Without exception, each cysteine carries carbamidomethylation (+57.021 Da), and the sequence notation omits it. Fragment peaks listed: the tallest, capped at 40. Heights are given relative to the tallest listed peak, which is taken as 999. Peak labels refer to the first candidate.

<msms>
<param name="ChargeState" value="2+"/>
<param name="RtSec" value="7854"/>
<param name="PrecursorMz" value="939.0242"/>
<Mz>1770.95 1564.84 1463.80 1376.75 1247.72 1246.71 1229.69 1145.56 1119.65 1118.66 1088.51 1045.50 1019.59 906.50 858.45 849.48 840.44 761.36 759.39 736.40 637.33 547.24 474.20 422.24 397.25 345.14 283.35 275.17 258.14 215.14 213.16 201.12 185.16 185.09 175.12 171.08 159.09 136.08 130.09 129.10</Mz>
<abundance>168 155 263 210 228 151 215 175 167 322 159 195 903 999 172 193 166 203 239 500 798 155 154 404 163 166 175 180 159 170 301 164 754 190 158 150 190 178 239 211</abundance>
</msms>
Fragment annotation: 275.17 = y2 +QK, 422.24 = y3 +F, 637.33 = y5 +SQ, 736.40 = y6 +V, 849.48 = y7 +L, 906.50 = y8 +G, 1019.59 = y9 +L, 1118.66 = y10 +V, 1246.71 = y11 +Q, 213.16 = b2 +VI, 759.39 = b7, 858.45 = b8 +V, 129.10 = y1-H2O, 130.09 = y1-NH3, 258.14 = y2-NH3, 1229.69 = y11-NH3, 397.25 = b4-H2O, 840.44 = b8-H2O, 185.16 = a2, 215.14 = internal IT, 345.14 = internal SEQ, 1247.72 = y11 M+1
Candidate peptides: {"VITTSEQVLGLVSQFQK": "99%"}
Mods: none | Molecular formula: C84H141N21O27 | Bonds covered: 10 of 16 | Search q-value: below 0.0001 | Protein match: Malonyl-CoA decarboxylase, mitochondrial (mlycd, A0A8P4G8T6) | Species: Dicentrarchus labrax | Residues the ladder does not order: V1-I2, T3-E6, S13-Q14, Q16-K17

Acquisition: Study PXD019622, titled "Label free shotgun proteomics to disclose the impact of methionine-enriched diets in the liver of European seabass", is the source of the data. Taxon: Dicentrarchus labrax. Proteins were subjected to digestion with trypsin. Measurements were performed with Q Exactive as the instrument.